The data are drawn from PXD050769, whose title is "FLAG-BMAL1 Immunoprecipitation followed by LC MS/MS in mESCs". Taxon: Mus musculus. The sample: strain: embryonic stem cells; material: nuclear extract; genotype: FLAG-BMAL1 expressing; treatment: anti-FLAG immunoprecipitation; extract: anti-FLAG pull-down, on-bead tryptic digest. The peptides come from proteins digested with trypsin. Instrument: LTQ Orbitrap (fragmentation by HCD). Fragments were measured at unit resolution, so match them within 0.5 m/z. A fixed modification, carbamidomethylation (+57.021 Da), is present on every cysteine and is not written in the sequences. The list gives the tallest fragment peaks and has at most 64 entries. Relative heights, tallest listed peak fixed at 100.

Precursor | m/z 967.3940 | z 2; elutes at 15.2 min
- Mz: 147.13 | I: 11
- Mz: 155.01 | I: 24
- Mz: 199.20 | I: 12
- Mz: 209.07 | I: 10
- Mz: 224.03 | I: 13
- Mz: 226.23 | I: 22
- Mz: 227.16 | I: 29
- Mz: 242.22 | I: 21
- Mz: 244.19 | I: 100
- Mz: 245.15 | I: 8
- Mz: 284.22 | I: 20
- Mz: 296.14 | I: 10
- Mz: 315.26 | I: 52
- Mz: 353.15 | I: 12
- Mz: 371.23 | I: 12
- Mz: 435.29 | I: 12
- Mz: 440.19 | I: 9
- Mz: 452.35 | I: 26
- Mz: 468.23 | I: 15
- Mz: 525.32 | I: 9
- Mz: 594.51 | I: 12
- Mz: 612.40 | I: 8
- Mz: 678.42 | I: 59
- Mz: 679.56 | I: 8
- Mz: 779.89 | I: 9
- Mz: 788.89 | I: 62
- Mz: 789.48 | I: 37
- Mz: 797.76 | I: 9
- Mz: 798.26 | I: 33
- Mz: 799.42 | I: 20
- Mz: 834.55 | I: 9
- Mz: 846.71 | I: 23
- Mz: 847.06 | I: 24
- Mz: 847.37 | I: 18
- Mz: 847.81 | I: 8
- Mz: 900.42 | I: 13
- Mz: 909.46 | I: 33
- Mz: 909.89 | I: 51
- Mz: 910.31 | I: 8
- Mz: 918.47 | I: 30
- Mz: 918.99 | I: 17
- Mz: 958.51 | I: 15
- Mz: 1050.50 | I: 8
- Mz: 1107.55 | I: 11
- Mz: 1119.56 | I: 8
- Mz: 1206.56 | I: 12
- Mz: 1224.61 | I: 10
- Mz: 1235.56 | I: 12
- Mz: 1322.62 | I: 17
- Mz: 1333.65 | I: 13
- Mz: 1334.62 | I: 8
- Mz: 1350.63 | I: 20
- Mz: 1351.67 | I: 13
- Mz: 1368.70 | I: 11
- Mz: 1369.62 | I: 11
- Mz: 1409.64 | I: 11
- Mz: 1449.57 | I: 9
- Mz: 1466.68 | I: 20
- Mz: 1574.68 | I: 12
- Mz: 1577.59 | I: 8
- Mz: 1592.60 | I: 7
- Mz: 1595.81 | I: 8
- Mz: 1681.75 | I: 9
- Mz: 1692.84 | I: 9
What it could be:
  GPSPEGSSSSESS[Phospho]PEHAPK - leaning, 80%
  GPSPEGSSSSES[Phospho]SPEHAPK - doubtful, 5%
Protein: Serine/arginine repetitive matrix protein 2 (Srrm2, Q8BTI8); Species: Mus musculus
Peaks accounted for for the leading candidate:
y1	147.13
y2	244.19
y3	315.26
y4	452.35
y6	678.42
y11	1235.56
y12	1322.62
y13	1409.64
y14	1466.68
y15	1595.81
y16	1692.84
y16++	847.06
b2	155.01
b3	242.22
b5	468.23
b6	525.32
b7	612.40
y2-H2O	226.23
y2-NH3	227.16
y4-NH3	435.29
y8-H3PO4	834.55
y10-H3PO4	1050.50
y12-H3PO4	1224.61
y14-H3PO4	1368.70
y14-NH3	1449.57
y15-H2O	1577.59
y15-H2O++	789.48
y17-H3PO4	1681.75
b17-H3PO4	1592.60
a5	440.19
y15++ or y16-H3PO4++	798.26
precursor-H3PO4++	918.47
precursor-H2O++	958.51
y6 iso1	679.56
y14-H3PO4 iso1	1369.62